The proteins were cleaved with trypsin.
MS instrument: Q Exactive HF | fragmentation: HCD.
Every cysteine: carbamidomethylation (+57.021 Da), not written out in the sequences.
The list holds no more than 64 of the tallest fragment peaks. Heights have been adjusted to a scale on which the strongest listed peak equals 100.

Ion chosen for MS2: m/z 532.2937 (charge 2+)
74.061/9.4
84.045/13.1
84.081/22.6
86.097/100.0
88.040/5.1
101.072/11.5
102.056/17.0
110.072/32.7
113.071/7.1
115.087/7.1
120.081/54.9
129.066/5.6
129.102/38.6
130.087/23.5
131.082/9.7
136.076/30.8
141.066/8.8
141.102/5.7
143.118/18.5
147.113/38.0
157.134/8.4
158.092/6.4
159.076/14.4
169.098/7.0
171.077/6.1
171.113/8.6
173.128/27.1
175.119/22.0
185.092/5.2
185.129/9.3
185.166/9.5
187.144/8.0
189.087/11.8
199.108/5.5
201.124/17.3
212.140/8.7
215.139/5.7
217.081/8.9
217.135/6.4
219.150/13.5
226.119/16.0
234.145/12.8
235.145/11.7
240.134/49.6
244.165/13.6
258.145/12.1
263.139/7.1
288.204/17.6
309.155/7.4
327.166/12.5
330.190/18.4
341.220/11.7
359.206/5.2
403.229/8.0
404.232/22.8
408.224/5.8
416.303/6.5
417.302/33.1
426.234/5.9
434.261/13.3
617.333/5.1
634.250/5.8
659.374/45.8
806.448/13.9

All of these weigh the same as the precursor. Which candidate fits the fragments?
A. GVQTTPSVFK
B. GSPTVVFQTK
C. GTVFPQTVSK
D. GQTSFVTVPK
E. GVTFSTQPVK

GTVFPQTVSK, option C. The matched b and y ions number 1 for A, 1 for B, 8 for C, 2 for D and 5 for E.

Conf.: confident
Identified fragments: 147.113 (y1), 234.145 (y2), 434.261 (y4), 659.374 (y6), 330.190 (y6 2+), 806.448 (y7), 159.076 (b2), 258.145 (b3), 129.102 (y1-H2O), 130.087 (y1-NH3), 141.066 (b2-H2O), 240.134 (b3-H2O), 131.082 (a2), 309.155 (int. PQT-H2O), 327.166 (int. PQT), 426.234 (int. PQTV), 74.061 (imm(T)), 84.045 (imm(Q-NH3)), 84.081 (imm(K-NH3)), 101.072 (imm(Q)), 120.081 (imm(F))